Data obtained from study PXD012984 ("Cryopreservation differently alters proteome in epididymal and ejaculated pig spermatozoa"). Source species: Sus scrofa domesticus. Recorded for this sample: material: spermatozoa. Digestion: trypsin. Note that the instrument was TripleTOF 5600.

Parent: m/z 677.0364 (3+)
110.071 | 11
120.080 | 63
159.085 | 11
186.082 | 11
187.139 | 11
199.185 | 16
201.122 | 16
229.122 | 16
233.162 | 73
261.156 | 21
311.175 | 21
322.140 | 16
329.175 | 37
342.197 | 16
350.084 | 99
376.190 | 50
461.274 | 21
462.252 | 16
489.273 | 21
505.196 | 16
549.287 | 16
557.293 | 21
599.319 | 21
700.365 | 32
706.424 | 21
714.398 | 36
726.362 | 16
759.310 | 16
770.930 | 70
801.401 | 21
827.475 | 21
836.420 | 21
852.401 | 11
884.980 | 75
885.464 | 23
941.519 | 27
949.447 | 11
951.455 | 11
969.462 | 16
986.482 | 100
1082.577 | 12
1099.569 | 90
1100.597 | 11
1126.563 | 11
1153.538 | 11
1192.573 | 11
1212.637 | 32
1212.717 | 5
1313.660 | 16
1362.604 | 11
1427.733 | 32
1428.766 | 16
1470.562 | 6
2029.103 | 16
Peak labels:
mz,ion
462.25,y4
599.32,y5 +H
700.37,y6 +T
801.40,y7 +T
986.48,y9 +GQ
1099.57,y10 +I
1212.64,y11 +L
1427.73,y13 +NT
770.93,y14²⁺ +L
827.48,y15²⁺ +I
884.98,y16²⁺ +D
941.52,y17²⁺ +L
261.16,b2 +FL
376.19,b3 +D
489.27,b4 +I
969.46,y9-NH3
233.16,a2
461.27,a4
2029.10,parent
201.12,internal LS
110.07,Imm-H
120.08,Imm-F
Plausible peptides: {"FLDILNTLIGQTTHDLSK": "99%"}
Mods: none
Mass error: -0.9 ppm
Explained intensity: 59%
Bond coverage: 12 of 17
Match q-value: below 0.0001
Measured neutral mass: 2028.087 Da
Order not fixed by the main ion series: N6-T7, G10-Q11, D15-K18